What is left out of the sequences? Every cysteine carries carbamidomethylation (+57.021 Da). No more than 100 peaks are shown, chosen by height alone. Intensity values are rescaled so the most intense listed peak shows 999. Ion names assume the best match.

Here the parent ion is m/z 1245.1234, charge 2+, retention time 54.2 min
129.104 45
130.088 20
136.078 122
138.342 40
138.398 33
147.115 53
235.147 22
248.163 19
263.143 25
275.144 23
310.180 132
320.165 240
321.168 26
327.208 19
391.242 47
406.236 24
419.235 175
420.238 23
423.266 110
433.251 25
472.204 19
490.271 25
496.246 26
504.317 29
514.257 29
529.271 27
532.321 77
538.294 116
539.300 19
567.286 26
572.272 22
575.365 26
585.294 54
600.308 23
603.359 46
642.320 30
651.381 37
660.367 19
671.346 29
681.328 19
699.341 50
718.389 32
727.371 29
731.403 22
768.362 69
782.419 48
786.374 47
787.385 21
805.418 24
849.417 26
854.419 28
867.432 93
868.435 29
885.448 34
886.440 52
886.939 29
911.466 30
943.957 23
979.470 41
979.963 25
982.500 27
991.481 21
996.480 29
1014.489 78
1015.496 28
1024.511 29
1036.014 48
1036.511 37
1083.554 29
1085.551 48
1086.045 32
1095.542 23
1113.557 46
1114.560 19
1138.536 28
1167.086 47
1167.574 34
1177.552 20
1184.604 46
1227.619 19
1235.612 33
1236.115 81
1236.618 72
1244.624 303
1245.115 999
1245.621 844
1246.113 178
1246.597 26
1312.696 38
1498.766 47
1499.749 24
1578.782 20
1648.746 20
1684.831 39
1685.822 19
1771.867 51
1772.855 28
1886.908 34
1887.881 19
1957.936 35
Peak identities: b3 at 320.165 | b4 at 419.235 | y2 at 310.180 | immonium Y at 136.078 | y4 at 538.294 | y3 at 423.266 | precursor-H2O(2+) at 1236.115 | b5 at 532.321 | precursor-H2O(2+) M+1 at 1236.618 | y1 at 147.115 | y16(2+) at 886.440 | y16 at 1771.867 | y20(2+) at 1085.551 | y6 at 782.419 | y19(2+) at 1036.014 | y13 at 1498.766 | a4 at 391.242 | y21(2+) at 1167.086 | b6 at 603.359 | y10 at 1184.604 | a2 at 129.104 | y18(2+) at 979.470 | y15 at 1684.831 | y11 at 1312.696 | y5 at 651.381 | y19(2+) M+1 at 1036.511 | y18 at 1957.936 | y17 at 1886.908 | y20(2+) M+1 at 1086.045 | b7 at 718.389 | y7 at 911.466 | y9 at 1083.554 | y16(2+) M+1 at 886.939 | b17(2+) at 854.419 | y8 at 982.500 | a6 at 575.365 | b3 M+1 at 321.168 | y18(2+) M+1 at 979.963 | int VY at 263.143 | y3-NH3 at 406.236 | b8 at 805.418 | y17(2+) at 943.957 | b4 M+1 at 420.238 | int VY-CO at 235.147 | b10 at 991.481 | b16 at 1578.782 | b12 at 1177.552 | y1-NH3 at 130.088 | y15 M+1 at 1685.822 | y4 M+1 at 539.300
Proposed sequence: GVYVLADSGEGEKTTAEMIDLYK
Match probability: 0.99
Other candidates: none close
Modifications: none | Calculated monoisotopic mass: 2488.2043 Da | Mass error: +11.2 ppm | Intensity explained: 40% | Order taken from the database: G1-V2, G9-E10, G11-E12

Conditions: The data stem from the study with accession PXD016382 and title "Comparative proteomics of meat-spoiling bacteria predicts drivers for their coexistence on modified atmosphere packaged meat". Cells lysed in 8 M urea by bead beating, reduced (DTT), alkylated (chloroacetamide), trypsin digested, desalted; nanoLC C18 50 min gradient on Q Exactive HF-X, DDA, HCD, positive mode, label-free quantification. Sample conditions: material: bacterial cells; medium: meat simulation medium; time: exponential growth phase. Enzymatic digestion was performed using trypsin. Setup: Q Exactive HF-X, HCD.